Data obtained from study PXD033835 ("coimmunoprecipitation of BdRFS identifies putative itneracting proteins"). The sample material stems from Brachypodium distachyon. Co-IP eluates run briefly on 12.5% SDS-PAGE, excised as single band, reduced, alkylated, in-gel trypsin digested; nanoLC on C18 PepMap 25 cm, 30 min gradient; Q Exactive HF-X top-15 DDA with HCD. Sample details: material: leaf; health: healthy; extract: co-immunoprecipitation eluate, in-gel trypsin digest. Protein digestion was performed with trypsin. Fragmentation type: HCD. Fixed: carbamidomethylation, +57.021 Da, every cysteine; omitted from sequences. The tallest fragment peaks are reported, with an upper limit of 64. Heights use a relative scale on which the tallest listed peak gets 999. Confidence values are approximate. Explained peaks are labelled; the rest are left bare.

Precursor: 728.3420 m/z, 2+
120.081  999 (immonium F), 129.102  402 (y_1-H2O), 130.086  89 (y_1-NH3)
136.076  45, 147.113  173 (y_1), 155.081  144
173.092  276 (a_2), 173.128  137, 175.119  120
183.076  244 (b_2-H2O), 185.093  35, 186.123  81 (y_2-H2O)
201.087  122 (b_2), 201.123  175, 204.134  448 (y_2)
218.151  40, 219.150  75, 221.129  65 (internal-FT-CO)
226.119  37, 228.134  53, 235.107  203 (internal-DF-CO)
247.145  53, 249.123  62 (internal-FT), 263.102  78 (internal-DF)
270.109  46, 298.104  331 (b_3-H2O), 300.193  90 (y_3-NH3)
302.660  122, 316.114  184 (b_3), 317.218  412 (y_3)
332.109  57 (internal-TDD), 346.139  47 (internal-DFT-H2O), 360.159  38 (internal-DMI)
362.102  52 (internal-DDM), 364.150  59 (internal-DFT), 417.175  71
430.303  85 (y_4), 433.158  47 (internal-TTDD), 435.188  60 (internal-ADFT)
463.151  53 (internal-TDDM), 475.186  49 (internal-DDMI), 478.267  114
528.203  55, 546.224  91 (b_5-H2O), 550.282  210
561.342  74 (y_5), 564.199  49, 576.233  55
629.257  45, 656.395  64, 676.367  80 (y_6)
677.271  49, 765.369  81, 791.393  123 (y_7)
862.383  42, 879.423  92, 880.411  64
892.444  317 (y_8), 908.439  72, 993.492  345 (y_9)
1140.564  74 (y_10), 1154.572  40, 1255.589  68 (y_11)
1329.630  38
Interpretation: EADFTTDDMILGK
Estimated probability: 99%
Modifications: none
Calculated monoisotopic mass: 1454.6599 Da
Error: +6.5 ppm
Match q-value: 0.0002
Source protein: NAD-dependent epimerase/dehydratase domain-containing protein (LOC100821428, I1IIN2)
Species: Brachypodium distachyon
Neutral mass: 1454.669 Da